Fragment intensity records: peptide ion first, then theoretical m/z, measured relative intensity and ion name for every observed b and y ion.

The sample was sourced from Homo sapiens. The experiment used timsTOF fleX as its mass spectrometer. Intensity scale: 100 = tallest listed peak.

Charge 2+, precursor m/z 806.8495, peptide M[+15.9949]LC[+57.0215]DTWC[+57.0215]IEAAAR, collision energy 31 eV
246.16 53 y2
317.19 47 y3
388.23 26 y4
421.16 34 b3
517.27 29 y5
536.18 100 b4
630.36 27 y6
637.23 63 b5
790.39 37 y7
823.31 20 b6
976.47 25 y8
983.34 40 b7
1096.43 41 b8
1192.54 34 y10
1225.47 35 b9
1296.51 27 b10
1352.57 32 y11
1438.58 13 b12

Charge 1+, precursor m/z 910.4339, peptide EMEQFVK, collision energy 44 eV
393.25 100 y3
518.19 40 b4
521.31 23 y4
650.35 68 y5
665.26 59 b5
764.33 79 b6
781.39 38 y6

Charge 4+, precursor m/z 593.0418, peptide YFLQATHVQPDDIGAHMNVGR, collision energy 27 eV
311.14 55 b2
477.75 94 y9++
593.31 100 b10++
641.30 29 y12++
713.35 26 y6
784.39 42 y7
841.41 54 y8

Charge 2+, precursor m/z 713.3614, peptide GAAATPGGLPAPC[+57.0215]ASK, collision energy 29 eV
271.14 67 b4
372.19 71 b5
469.24 39 b6
562.27 56 y5
730.36 100 y7
843.44 33 y8
1054.54 54 y11
1155.58 54 y12

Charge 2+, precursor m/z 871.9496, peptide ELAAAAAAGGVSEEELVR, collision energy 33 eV
527.28 72 b6
598.32 38 b7
726.38 46 b9
882.47 14 b11
1017.52 58 y9
1074.54 68 y10
1145.58 54 y11
1227.59 75 b14
1500.77 100 y16

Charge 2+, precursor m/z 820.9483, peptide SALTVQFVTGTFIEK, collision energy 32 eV
272.16 56 b3
373.21 76 b4
472.28 62 b5
536.31 62 y4
600.34 25 b6
637.36 45 y5
694.38 65 y6
747.40 63 b7
795.42 100 y7
894.49 51 y8
947.52 24 b9
1041.56 46 y9
1169.62 68 y10
1268.69 53 y11

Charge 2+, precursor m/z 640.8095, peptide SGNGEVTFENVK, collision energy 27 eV
445.17 31 b5
489.27 48 y4
544.24 80 b6
636.34 55 y5
645.28 100 b7
737.38 33 y6
836.45 64 y7
921.39 53 b9
965.49 47 y8
1022.52 68 y9

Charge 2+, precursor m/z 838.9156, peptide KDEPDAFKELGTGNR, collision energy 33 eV
585.25 23 b5
1021.54 100 y9
1060.49 45 b9
1092.58 71 y10
1230.60 49 b11

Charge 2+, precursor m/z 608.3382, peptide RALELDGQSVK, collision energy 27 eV
470.27 99 b4
518.29 100 y5
698.38 54 b6
746.40 31 y7
755.40 62 b7
875.45 32 y8
883.46 11 b8
1069.56 31 b10

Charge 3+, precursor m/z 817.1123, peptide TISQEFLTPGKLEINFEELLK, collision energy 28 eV
502.32 68 y4
601.82 68 b11++
722.89 67 b13++
765.43 22 y13++
815.96 87 y14++
819.42 67 b7
872.50 100 y15++
946.03 94 y16++
1005.56 39 y8
1074.55 54 b10
1074.58 43 y18++
1095.57 48 b19++
1118.10 64 y19++

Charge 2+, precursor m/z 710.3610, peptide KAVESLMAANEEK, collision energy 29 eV
628.37 75 b6
759.41 96 b7
792.36 100 y7
1121.51 19 y10
1220.58 19 y11

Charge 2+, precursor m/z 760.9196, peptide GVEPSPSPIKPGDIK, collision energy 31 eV
470.22 42 b5
529.30 100 y5
657.39 38 y6
867.53 46 y8
954.56 23 y9
1051.61 42 y10
1138.65 8 y11
1235.70 46 y12
1261.64 38 b13
1374.73 46 b14

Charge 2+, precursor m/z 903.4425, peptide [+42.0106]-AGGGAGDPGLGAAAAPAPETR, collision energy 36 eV
356.16 80 b5
502.26 39 y4
528.20 28 b7
670.35 85 y6
682.28 25 b9
741.39 100 y7
795.36 31 b10
812.43 39 y8
852.38 46 b11
883.46 39 y9
923.42 32 b12
954.50 18 y10
994.46 32 b13
1011.52 51 y11
1065.50 22 b14
1136.53 26 b15
1233.59 17 b16
1278.68 39 y14